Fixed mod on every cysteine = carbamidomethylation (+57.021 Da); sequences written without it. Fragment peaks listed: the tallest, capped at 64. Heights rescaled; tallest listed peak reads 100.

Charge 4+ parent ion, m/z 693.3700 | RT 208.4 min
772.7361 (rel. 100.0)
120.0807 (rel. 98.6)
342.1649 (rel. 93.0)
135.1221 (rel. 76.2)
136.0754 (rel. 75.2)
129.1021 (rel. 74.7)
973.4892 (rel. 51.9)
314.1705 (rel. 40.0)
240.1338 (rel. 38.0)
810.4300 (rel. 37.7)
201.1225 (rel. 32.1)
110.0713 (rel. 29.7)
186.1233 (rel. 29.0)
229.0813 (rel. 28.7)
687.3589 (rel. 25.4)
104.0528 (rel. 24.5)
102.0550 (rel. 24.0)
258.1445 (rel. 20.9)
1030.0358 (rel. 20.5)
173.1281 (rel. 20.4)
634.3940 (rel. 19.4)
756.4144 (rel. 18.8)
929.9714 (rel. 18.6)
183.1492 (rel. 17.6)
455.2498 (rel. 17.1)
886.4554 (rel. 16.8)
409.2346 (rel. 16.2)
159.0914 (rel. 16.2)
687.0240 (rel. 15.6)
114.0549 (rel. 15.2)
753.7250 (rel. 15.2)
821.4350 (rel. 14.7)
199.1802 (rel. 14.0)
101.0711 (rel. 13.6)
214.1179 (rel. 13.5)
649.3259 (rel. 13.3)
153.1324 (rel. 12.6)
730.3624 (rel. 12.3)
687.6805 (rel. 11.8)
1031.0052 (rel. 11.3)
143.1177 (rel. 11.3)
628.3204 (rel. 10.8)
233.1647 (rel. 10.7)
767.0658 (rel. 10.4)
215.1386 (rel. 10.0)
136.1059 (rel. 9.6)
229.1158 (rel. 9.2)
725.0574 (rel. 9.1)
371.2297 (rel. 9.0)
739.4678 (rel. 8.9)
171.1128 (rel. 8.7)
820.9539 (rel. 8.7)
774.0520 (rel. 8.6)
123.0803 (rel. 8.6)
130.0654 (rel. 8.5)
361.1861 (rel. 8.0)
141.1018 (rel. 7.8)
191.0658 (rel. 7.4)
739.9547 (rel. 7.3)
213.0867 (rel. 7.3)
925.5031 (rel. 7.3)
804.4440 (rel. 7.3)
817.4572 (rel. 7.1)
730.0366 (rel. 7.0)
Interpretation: (+42.01)-ADLLGSILSSMEKPPSLGDQETRRK
Chance of being right: 90%
Alternatives: none in contention
Chemical formula: C117H200N34O41S; Monoisotopic mass: 2769.4331 Da; Share of listed intensity explained: 52%; Cleavages seen: 11 of 24; Precursor neutral mass: 2769.451 Da
Peak assignments: y6 (817.4572) | y6 2+ (409.2346) | y13 2+ (756.4144) | y15 2+ (886.4554) | y16 2+ (929.9714) | y17 2+ (973.4892) | y17 3+ (649.3259) | y18 2+ (1030.0358) | y18 3+ (687.0240) | y20 3+ (753.7250) | y21 3+ (772.7361) | y22 3+ (810.4300) | b1 (114.0549) | b2 (229.0813) | b3 (342.1649) | b4 (455.2498) | y1-H2O (129.1021) | a3 (314.1705) | internal-LGS-H2O (240.1338) | internal-LGS (258.1445) | internal-LLGS (371.2297) | imm Q (101.0711) | imm E (102.0550) | imm M (104.0528) | y18 3+ 13C (687.3589)

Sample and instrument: The sample was taken from Homo sapiens. Digestion protease: trypsin. The technique used to fragment the peptides was HCD.